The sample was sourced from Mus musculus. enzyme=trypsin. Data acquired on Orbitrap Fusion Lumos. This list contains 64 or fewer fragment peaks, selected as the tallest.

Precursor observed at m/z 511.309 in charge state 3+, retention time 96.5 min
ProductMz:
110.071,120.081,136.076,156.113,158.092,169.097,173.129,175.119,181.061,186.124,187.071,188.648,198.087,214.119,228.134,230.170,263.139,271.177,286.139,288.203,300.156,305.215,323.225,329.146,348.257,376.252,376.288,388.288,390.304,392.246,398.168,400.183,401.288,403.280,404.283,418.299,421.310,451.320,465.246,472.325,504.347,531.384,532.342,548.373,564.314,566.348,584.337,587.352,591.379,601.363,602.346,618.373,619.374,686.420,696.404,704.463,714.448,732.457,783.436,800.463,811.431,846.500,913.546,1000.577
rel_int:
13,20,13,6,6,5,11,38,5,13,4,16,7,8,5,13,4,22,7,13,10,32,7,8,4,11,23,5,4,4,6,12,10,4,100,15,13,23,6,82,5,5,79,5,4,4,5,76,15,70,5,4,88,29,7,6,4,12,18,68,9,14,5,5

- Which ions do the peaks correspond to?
  175.119: y1 +R | 288.203: y2 +I | 401.288: y3 +I | 472.325: y4 +A | 587.352: y5 +D | 686.420: y6 +V | 800.463: y7 +N | 913.546: y8 +L | 1000.577: y9 +S | 404.283: b1 +(+304.21)-V | 532.342: b2 +Q | 619.374: b3 +S | 732.457: b4 +L | 846.500: b5 +N | 158.092: y1-NH3 | 271.177: y2-NH3 | 783.436: y7-NH3 | 601.363: b3-H2O | 602.346: b3-NH3 | 714.448: b4-H2O | 376.288: a1 | 504.347: a2 | 591.379: a3 | 704.463: a4 | 186.124: int(NV-CO) | 187.071: int(DA) | 214.119: int(NV) | 228.134: int(LN) | 286.139: int(VDA) | 300.156: int(DAI) | 329.146: int(NVD) | 400.183: int(NVDA) | 305.215: whole tag

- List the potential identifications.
  (+304.21)-VQSLNVDAIIR
Conf.: 99%
Other possibilities: none

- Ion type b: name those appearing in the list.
  b1, b2, b3, b4 and b5.